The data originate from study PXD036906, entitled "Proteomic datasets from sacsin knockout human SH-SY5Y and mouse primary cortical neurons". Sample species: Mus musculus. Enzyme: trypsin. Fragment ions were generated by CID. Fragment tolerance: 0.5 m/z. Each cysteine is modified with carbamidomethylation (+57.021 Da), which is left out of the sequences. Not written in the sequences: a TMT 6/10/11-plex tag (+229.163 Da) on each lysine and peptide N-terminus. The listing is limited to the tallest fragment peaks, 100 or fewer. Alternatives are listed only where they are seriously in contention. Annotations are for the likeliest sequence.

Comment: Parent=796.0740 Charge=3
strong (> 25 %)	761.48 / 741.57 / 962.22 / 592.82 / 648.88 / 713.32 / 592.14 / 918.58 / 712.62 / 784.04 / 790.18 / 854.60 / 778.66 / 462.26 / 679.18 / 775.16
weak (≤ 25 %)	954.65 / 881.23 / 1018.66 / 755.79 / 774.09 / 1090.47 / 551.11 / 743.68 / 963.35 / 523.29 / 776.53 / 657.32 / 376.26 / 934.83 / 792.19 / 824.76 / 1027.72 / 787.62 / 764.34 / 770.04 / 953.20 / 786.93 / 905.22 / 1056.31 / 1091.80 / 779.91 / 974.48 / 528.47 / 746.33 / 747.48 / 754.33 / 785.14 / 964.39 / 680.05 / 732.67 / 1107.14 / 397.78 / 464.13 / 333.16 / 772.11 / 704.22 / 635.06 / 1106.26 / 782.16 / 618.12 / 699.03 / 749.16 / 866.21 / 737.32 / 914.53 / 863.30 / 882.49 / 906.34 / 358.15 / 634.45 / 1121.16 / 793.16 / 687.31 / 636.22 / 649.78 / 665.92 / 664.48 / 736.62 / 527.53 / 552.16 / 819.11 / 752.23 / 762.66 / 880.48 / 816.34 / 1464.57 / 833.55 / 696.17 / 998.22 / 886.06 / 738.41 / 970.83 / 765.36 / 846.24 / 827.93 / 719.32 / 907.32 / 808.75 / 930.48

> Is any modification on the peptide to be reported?
Nope.

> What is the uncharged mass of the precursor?
The neutral mass is 2385.200 Da, from (m/z − 1.00728) × 3.

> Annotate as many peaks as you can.
333.16 → y3
464.13 → y4
551.11 → y5
679.18 → y6
792.19 → y7
1090.47 → y10
358.15 → b1
657.32 → b4
397.78 → b5++
462.26 → b6++
592.14 → b8++
648.88 → b9++
713.32 → b10++
741.57 → b11++
854.60 → b13++
918.58 → b14++
1027.72 → b16++
1056.31 → b17++
775.16 → y7-NH3
1018.66 → b16-H2O++
905.22 → y8 or b6-H2O
962.22 → b15++ or y9
790.18 → precursor-H2O+++
552.16 → y5 isotope
680.05 → y6 isotope
793.16 → y7 isotope

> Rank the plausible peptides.
QAVEHEMEIQGLLQSMGTR
Probability correct: 0.99

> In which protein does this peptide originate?
Myomegalin (Pde4dip, Q80YT7), residues 637 to 655.

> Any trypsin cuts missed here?
The peptide contains none.

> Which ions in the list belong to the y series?
y3, y4, y5, y6, y7 and y10.